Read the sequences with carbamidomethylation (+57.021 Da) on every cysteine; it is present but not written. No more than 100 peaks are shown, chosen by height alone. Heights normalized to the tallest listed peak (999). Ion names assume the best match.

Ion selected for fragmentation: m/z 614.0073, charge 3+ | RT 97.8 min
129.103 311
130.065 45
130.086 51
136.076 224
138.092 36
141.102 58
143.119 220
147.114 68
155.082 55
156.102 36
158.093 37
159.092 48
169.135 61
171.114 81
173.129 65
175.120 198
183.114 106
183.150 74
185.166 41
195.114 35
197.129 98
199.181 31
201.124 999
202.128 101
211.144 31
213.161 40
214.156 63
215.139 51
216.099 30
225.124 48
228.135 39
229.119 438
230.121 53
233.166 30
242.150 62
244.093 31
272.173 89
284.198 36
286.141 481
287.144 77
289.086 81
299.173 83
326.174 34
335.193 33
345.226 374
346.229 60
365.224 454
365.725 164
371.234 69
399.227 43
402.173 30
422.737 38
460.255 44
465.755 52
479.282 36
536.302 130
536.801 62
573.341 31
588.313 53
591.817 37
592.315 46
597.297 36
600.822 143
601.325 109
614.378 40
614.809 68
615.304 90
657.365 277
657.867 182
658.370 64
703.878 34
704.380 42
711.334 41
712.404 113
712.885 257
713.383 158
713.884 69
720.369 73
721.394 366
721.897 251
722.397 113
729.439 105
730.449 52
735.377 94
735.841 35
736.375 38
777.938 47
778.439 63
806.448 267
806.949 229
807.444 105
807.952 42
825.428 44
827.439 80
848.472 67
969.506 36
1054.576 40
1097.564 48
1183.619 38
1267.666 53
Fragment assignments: 175.120 -> y1 | 345.226 -> y3 | 460.255 -> y4 | 729.439 -> y6 | 365.224 -> y6^2+ | 422.737 -> y7^2+ | 479.282 -> y8^2+ | 536.302 -> y9^2+ | 600.822 -> y10^2+ | 657.365 -> y11^2+ | 721.394 -> y12^2+ | 777.938 -> y13^2+ | 806.448 -> y14^2+ | 229.119 -> b2 | 286.141 -> b3 | 399.227 -> b4 | 158.093 -> y1-NH3 | 827.439 -> y7-NH3 | 1054.576 -> y9-NH3 | 1183.619 -> y10-NH3 | 591.817 -> y10-H2O^2+ | 592.315 -> y10-NH3^2+ | 712.885 -> y12-NH3^2+ | 201.124 -> a2 | 371.234 -> a4 | 143.119 -> int(LG-CO) | 171.114 -> int(LG) | 214.156 -> int(IQ-CO) | 216.099 -> int(EN-CO) | 228.135 -> int(NI) | 242.150 -> int(IQ) | 244.093 -> int(EN) | 284.198 -> int(LGI) | 299.173 -> int(GIQ) | 202.128 -> a2 13C | 230.121 -> b2 13C | 287.144 -> b3 13C | 346.229 -> y3 13C | 365.725 -> y6^2+ 13C | 536.801 -> y9^2+ 13C | 601.325 -> y10^2+ 13C | 657.867 -> y11^2+ 13C | 658.370 -> y11^2+ 13C2 | 713.383 -> y12-NH3^2+ 13C | 713.884 -> y12-NH3^2+ 13C2 | 721.897 -> y12^2+ 13C | 722.397 -> y12^2+ 13C2 | 778.439 -> y13^2+ 13C | 806.949 -> y14^2+ 13C | 807.444 -> y14^2+ 13C2 | 807.952 -> y14^2+ 13C3
Candidates, best first:
- DLGIQLENIDIRDLGR: 99%
Elemental formula: C78H134N24O27
Monoisotopic mass: 1838.9850 Da
Precursor error: +8.2 ppm
Cleavages seen: 12 of 15
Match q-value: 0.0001
Stretches of unproven order: D1-L2, I11-R12, L14-G15

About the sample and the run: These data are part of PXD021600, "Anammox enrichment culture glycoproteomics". Species in the dataset: Candidatus Kuenenia stuttgartensis and Candidatus Brocadia sapporoensis. Recorded for this sample: material: enrichment culture biomass. The proteins were cleaved with trypsin. Tandem mass spectra were obtained on Q Exactive by means of HCD fragmentation.